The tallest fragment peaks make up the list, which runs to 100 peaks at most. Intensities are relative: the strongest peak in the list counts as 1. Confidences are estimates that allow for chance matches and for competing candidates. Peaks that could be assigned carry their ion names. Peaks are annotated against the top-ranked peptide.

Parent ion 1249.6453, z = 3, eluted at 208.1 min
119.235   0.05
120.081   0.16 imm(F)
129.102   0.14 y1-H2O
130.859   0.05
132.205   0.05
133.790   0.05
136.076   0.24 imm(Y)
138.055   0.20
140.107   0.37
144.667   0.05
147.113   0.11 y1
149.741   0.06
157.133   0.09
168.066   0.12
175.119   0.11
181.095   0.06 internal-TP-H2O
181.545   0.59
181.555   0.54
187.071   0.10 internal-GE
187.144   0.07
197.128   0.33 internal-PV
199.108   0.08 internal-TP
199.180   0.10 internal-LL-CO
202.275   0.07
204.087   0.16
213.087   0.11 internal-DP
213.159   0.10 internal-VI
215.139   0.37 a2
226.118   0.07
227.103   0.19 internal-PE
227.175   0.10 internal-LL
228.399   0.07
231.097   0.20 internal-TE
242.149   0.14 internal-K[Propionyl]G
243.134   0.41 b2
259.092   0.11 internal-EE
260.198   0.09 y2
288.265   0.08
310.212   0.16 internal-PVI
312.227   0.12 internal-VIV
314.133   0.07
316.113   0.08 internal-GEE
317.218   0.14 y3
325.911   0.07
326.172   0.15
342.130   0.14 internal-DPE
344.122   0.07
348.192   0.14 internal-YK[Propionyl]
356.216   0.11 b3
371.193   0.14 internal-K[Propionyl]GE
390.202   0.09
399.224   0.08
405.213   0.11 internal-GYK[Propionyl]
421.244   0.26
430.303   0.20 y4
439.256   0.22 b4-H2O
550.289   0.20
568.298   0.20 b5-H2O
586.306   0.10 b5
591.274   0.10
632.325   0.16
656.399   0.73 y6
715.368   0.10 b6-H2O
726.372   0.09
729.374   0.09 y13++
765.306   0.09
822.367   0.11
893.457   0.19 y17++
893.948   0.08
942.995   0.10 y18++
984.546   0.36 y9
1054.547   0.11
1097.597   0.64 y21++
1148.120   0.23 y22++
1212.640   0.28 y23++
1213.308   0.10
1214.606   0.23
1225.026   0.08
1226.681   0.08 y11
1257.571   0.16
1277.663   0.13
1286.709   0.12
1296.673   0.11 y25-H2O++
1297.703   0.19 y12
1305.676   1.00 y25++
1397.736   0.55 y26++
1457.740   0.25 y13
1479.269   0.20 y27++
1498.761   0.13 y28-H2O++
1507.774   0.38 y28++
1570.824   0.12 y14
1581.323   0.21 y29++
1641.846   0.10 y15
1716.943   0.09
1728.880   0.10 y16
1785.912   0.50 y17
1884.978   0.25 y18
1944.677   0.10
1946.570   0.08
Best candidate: ELLTEFGYK[Propionyl]GEETPVIVGSALC[Carbamidomethyl]ALEGRDPELGLK (high)
Modifications: propionylation on K9 and carbamidomethylation on C22
Elemental formula: C167H268N40O55S
Calculated monoisotopic mass: 3745.9124 Da
Error: +0.4 ppm
Bond coverage: 24 of 33
Protein match: Elongation factor Tu, mitochondrial (TUFM, P49411)
Residues: 204-237
Observed mass: 3745.914 Da

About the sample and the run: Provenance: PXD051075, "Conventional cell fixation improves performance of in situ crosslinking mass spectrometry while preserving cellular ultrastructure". The study covers Escherichia coli and Homo sapiens. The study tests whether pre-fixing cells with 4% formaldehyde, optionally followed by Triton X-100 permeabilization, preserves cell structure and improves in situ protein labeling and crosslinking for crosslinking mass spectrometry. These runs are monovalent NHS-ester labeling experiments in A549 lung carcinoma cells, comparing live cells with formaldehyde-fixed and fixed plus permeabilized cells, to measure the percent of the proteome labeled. The sample: strain: A549; material: cells; treatment: 4% formaldehyde fixation; dose: 1 mM labeling reagent; time: 30 min labeling; medium: Ham's F-12K with 10% FBS. Proteins were digested with trypsin. Spectra from Orbitrap Eclipse, fragmentation method HCD.